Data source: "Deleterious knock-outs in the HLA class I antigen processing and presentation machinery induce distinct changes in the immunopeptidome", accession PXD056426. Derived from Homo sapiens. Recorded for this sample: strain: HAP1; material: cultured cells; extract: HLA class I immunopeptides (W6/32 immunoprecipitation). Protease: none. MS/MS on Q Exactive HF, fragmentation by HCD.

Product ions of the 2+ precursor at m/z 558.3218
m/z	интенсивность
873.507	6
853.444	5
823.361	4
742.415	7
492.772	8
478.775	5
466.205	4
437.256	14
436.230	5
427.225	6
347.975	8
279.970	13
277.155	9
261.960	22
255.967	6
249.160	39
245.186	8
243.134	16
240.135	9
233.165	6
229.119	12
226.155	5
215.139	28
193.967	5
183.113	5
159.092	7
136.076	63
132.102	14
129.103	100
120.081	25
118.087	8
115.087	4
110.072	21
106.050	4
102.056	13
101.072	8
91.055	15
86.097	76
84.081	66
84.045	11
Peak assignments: y1 +L (132.102), y2 +L (245.186), y7 (873.507), y7++ (437.256), b2 +LE (243.134), b6 (742.415), b7++ +E (436.230), b8++ +L (492.772), b7-H2O (853.444), b7-H2O++ (427.225), a2 (215.139), immonium E-H2O (84.045), immonium K-NH3 (84.081), immonium L/I (86.097), immonium E (102.056)
Peptide matches:
1. LEKENKELL | secure, 98%
Calculated monoisotopic mass: 1114.6234 Da
Share of listed intensity explained: 41%
Bonds covered: 4 of 8
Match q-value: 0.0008
Source protein: Nestin (NES, P48681)
Location: 589-597
Protein's organism: Homo sapiens
Precursor neutral mass: 1114.629 Da